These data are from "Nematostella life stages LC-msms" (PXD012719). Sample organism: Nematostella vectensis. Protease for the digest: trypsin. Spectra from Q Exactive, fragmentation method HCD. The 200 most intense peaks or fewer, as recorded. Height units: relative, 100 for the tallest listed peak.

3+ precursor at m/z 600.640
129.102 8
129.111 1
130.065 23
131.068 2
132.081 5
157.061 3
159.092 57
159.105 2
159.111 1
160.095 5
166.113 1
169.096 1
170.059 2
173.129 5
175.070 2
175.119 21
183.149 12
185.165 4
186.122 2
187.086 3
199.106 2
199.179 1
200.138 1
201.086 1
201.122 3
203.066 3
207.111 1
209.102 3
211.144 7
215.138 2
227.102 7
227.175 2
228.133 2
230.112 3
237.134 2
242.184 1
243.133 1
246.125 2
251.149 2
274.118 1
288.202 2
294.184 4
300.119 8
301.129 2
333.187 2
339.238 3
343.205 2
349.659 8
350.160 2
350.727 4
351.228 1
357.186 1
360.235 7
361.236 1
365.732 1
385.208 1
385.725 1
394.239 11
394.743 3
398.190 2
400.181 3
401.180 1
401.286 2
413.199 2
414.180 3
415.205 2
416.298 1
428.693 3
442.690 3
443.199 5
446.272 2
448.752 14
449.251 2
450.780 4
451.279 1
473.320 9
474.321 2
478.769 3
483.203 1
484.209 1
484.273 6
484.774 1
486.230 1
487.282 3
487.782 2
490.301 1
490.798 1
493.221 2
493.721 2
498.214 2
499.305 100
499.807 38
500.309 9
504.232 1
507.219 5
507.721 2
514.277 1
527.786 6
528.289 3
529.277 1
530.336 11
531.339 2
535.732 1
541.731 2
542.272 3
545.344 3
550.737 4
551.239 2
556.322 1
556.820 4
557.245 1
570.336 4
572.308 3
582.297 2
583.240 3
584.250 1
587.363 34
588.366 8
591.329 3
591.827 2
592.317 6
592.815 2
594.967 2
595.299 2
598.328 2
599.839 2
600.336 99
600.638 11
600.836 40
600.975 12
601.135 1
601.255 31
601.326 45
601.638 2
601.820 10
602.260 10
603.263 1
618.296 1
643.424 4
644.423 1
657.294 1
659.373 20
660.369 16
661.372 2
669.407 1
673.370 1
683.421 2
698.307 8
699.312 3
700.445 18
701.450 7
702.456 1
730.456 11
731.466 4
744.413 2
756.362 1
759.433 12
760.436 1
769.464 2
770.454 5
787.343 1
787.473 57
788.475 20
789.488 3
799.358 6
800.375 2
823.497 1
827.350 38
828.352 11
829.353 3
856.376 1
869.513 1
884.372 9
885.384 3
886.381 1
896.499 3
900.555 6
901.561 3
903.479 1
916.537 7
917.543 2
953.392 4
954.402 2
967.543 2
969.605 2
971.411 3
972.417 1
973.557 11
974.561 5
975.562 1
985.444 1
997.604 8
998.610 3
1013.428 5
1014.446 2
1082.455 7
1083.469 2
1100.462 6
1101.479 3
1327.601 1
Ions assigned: 175.119 [y1], 360.235 [y2], 473.320 [y3], 587.363 [y4], 294.184 [y4 2+], 700.445 [y5], 350.727 [y5 2+], 787.473 [y6], 394.239 [y6 2+], 973.557 [y7], 487.282 [y7 2+], 201.086 [b2], 357.186 [b3], 486.230 [b4], 301.129 [b5 2+], 698.307 [b6], 349.659 [b6 2+], 827.350 [b7], 414.180 [b7 2+], 1013.428 [b8], 507.219 [b8 2+], 1100.462 [b9], 550.737 [b9 2+], 1327.601 [b11], 343.205 [y2-NH3], 570.336 [y4-NH3], 683.421 [y5-NH3], 769.464 [y6-H2O], 770.454 [y6-NH3], 385.725 [y6-NH3 2+], 478.769 [y7-NH3 2+], 591.329 [y9-H2O 2+], 583.240 [b5-H2O], 498.214 [b8-H2O 2+], 1082.455 [b9-H2O], 541.731 [b9-H2O 2+], 799.358 [a7], 594.967 [prec-NH3 3+], 600.638 [prec 3+], 173.129 [internal SL-CO], 199.106 [internal PE-CO], 200.138 [internal LN-CO], 201.122 [internal SL], 227.102 [internal PE], 228.133 [internal LN], 246.125 [internal WS-CO], 274.118 [internal WS], 401.180 [internal RED], 159.092 [W immonium], 160.095 [W immonium iso1], 350.160 [b6 2+ iso1], 351.228 [y5 2+ iso1], 361.236 [y2 iso1], 394.743 [y6 2+ iso1], 474.321 [y3 iso1], 487.782 [y7 2+ iso1], 507.721 [b8 2+ iso1], 551.239 [b9 2+ iso1], 588.366 [y4 iso1], 591.827 [y9-H2O 2+ iso1], 595.299 [prec-NH3 3+ iso1], 600.975 [prec 3+ iso1], 699.312 [b6 iso1], 701.450 [y5 iso1], 702.456 [y5 iso2], 788.475 [y6 iso1], 828.352 [b7 iso1], 829.353 [b7 iso2], 974.561 [y7 iso1], 975.562 [y7 iso2]
Putative IDs: {"AEREDPEWSLNIK(cam)R": 0.90}
Mods: carbamidomethylation on K13 | Molecular formula: C77H122N24O26 | Theoretical neutral mass: 1798.8962 Da | Share of listed intensity explained: 39% | Bond coverage: 12 of 13 | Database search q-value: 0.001 | Source protein: Vitellogenin (NEMVEDRAFT_v1g205229, A7S177) | Residues: 192-205 | Taxon: Nematostella vectensis | Stretches of unproven order: A1-E2